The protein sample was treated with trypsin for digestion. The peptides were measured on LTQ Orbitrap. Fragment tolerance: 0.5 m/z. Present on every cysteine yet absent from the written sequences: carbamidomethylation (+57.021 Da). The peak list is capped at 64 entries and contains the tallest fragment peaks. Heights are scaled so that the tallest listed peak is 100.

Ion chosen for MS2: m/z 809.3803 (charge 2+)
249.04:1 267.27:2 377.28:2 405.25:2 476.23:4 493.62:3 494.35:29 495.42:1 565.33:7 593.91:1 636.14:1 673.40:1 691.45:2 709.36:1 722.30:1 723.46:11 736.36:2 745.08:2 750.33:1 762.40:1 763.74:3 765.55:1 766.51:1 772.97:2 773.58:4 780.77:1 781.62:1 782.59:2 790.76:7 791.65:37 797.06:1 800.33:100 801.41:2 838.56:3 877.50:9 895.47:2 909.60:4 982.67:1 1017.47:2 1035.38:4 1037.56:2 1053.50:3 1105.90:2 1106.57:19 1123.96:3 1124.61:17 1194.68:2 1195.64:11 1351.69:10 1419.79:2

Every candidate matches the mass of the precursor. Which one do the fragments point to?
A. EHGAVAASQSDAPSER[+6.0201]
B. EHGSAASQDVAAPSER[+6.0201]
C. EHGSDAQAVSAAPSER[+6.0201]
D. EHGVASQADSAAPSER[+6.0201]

Chosen: D (EHGVASQADSAAPSER[+6.0201]). Ion matches (b and y): 11 for A, 9 for B, 11 for C and 17 for D.

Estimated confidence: 0.99
Peak assignments:
  565.33 y5
  723.46 y7 +SA
  838.56 y8 +D
  909.60 y9 +A
  1037.56 y10 +Q
  1195.64 y12 +AS
  1351.69 y14 +GV
  745.08 y15^2+ +H
  267.27 b2 +EH
  709.36 b7
  895.47 b9 +AD
  1053.50 b11 +SA
  405.25 b4-18
  476.23 b5-18
  691.45 b7-18
  762.40 b8-18
  877.50 b9-18
  1419.79 b15-18
  494.35 y4 or b5
  1106.57 b12-18 or y11-18
  1124.61 y11 or b12
  800.33 p-18^2+